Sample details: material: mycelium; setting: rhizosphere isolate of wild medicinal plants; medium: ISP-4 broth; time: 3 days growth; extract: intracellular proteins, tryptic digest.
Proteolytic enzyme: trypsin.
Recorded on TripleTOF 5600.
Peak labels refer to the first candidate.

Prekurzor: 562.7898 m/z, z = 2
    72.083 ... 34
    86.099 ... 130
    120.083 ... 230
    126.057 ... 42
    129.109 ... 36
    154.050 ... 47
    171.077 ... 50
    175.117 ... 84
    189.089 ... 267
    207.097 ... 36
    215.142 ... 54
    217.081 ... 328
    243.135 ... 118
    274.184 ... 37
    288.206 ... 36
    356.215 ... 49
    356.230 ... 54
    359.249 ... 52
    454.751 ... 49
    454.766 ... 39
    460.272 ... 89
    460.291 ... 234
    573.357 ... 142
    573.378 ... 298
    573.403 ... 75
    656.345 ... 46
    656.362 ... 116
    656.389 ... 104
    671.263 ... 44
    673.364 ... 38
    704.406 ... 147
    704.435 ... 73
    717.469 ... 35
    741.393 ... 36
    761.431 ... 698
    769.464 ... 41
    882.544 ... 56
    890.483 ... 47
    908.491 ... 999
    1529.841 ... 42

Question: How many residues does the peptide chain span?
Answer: It contains 10 residues.

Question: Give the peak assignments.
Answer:
175.117 → y1 +R
288.206 → y2 +L
460.291 → y4 +TA
573.378 → y5 +L
704.406 → y6 +M
761.431 → y7 +G
908.491 → y8 +F
454.751 → y8 2+
217.081 → b2 +SE
890.483 → y8-H2O
189.089 → a2
86.099 → Imm-L/I
120.083 → Imm-F

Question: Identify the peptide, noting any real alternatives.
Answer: SEFGMLTALR [near certain, 99%]

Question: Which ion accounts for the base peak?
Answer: You are looking at y8 at m/z 908.491, which corresponds to the last 8 residues (FGMLTALR), charge 1+.

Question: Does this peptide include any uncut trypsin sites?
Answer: Zero.

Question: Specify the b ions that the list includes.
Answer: b2.

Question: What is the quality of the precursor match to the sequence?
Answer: The m/z calculates to 562.7921, so the error is -4.0 ppm.